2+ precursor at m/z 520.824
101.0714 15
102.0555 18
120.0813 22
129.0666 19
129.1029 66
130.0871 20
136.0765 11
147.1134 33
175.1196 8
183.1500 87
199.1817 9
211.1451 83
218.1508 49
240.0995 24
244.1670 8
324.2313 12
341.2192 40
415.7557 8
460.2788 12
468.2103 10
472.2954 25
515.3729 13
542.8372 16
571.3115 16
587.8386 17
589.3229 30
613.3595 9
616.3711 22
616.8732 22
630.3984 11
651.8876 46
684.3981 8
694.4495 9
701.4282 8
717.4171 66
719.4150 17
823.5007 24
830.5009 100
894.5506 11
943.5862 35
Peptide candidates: {"PLIKELEAK": "99%"}
Modified residues: none; Chemical formula: C48H85N11O14; Calculated mass: 1039.6277 Da; Share of listed intensity explained: 65%; Bond coverage: 8 of 8; Protein match: Sulfite reductase (NADPH) (DEACI_0669, A0A8S0X3E4); Location: 98-106; Species: Acididesulfobacillus acetoxydans; Observed mass: 1039.633 Da; Specificity: one end was not made by the enzyme; Residues whose order the peaks leave open: none
Interpreted peaks: 147.1134 = y1+ +K, 218.1508 = y2+ +A, 460.2788 = y4+ +LE, 589.3229 = y5+ +E, 717.4171 = y6+ +K, 830.5009 = y7+ +I, 415.7557 = y7++, 943.5862 = y8+ +L, 472.2954 = y8++, 211.1451 = b2+ +PL, 324.2313 = b3+ +I, 694.4495 = b6+ +KEL, 823.5007 = b7+ +E, 129.1029 = y1-H2O+, 130.0871 = y1-NH3+, 571.3115 = y5-H2O+, 183.1500 = a2+, 102.0555 = E immonium

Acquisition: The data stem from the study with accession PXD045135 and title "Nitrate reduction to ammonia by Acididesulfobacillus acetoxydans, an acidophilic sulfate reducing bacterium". The biological source of the sample is Acididesulfobacillus acetoxydans. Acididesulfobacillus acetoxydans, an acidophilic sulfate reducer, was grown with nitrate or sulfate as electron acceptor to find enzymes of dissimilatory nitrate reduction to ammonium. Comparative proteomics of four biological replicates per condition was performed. Sample conditions: strain: DSM 29876; material: cells; medium: anoxic basal medium with glycerol and yeast extract; time: mid-exponential phase; treatment: sulfate as electron acceptor (20 mM sulfate). Protein cleavage by trypsin. Acquisition details: instrument Orbitrap Exploris 480, fragmentation HCD.